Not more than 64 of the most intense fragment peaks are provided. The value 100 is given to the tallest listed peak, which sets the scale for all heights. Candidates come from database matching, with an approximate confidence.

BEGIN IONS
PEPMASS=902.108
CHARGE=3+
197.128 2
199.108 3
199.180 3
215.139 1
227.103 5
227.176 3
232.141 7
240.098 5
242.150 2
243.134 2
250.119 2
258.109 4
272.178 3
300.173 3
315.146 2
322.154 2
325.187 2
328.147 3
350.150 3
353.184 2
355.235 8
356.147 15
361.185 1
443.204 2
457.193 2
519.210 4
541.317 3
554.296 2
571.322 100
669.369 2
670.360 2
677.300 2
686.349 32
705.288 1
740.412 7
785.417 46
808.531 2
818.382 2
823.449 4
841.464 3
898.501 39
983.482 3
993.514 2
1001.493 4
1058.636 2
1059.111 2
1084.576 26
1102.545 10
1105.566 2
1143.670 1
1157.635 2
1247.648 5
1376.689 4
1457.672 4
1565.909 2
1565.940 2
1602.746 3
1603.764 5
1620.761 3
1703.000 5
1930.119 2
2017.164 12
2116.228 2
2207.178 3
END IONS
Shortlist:
1. LLQWQATC(+57.02)TPEEYWLVDPLEGR, 99%
Formula: C123H182N30O37S; Calculated monoisotopic mass: 2703.3003 Da; Matched intensity: 83%; Bond coverage: 17 of 21; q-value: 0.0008
Fragment annotation: 232.141 y2, 361.185 y3, 571.322 y5, 686.349 y6, 785.417 y7, 898.501 y8, 1084.576 y9, 1247.648 y10, 1376.689 y11, 227.176 b2, 355.235 b3, 541.317 b4, 669.369 b5, 740.412 b6, 841.464 b7, 1001.493 b8, 1102.545 b9, 1457.672 b12, 554.296 y5-NH3, 823.449 b7-H2O, 983.482 b8-H2O, 1602.746 b13-H2O, 199.180 a2, 199.108 internal-TP, 215.139 internal-LE-CO, 227.103 internal-PE, 242.150 internal-LQ, 243.134 internal-LE, 272.178 internal-WL-CO, 300.173 internal-WL, 315.146 internal-QW, 322.154 internal-YW-CO, 350.150 internal-YW, 356.147 internal-PEE, 443.204 internal-QWQ, 457.193 internal-TPEE, 519.210 internal-PEEY, 705.288 internal-PEEYW

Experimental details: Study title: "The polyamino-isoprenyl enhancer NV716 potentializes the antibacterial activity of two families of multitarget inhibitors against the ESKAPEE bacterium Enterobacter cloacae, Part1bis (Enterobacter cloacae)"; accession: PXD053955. The sample under study is from Enterobacter cloacae. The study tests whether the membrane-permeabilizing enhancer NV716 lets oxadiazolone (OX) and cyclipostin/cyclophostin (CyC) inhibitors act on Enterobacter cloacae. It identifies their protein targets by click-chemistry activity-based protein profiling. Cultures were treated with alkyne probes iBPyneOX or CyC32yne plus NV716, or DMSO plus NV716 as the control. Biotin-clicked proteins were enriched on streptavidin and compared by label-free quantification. Conditions of this sample: strain: ATCC 23355; material: cell lysate; extract: streptavidin enrichment of click-labelled proteins. Digest: trypsin. Instrument: Q Exactive Plus. Fragments with a clear isotope pattern were recalculated as singly charged ions.